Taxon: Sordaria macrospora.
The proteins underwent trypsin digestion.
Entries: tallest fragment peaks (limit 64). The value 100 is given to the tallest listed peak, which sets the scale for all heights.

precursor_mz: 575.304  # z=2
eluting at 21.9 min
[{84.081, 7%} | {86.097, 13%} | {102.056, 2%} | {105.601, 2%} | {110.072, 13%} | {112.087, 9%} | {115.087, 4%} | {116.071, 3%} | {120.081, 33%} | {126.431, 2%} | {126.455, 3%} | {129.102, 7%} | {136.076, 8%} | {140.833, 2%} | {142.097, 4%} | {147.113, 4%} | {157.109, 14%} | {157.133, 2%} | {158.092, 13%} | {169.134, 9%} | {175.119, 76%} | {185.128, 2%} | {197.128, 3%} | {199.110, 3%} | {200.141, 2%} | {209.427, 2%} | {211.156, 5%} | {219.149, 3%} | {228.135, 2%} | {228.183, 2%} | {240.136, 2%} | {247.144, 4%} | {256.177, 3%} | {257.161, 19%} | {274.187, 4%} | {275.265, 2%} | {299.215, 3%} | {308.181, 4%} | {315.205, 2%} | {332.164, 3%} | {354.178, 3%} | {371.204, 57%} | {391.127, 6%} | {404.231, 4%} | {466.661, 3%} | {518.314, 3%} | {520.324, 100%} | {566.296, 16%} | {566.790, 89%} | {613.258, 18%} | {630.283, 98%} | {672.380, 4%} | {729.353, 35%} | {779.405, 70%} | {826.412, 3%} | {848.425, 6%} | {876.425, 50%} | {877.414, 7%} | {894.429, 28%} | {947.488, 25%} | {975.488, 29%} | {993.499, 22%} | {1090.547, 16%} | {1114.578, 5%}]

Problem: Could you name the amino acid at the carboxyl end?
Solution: R = arginine.

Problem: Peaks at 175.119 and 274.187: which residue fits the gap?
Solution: Spacing 99.068 -> valine (V), residue mass 99.068.

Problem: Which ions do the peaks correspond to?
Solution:
Imm-R-NH3 112.087
Imm-F 120.081
y1-H2O 157.109
y1-NH3 158.092
y1 175.119
internal VF-CO 219.149
a2 228.183
internal VF 247.144
b2 256.177
y2-NH3 257.161
y2 274.187
b3-NH3 354.178
b3 371.204
y3-NH3 404.231
y4 520.324
precursor-H2O++ 566.296
precursor-NH3++ 566.790
b6-NH3 613.258
b6 630.283
b7 729.353
y7 779.405
a8 848.425
b8 876.425
y8 894.429
a9 947.488
b9 975.488
y9 993.499

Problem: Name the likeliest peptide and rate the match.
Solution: RVDGSDVFVR [0.99]

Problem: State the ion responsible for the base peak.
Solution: The peak at m/z 520.324 comes from y4, that is, the last 4 residues (VFVR), charge 1+.

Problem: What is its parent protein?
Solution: Probable vacuolar protein sorting-associated protein 16 homolog (SMACR_00085, A0A8S8ZK09), residues 641 to 650.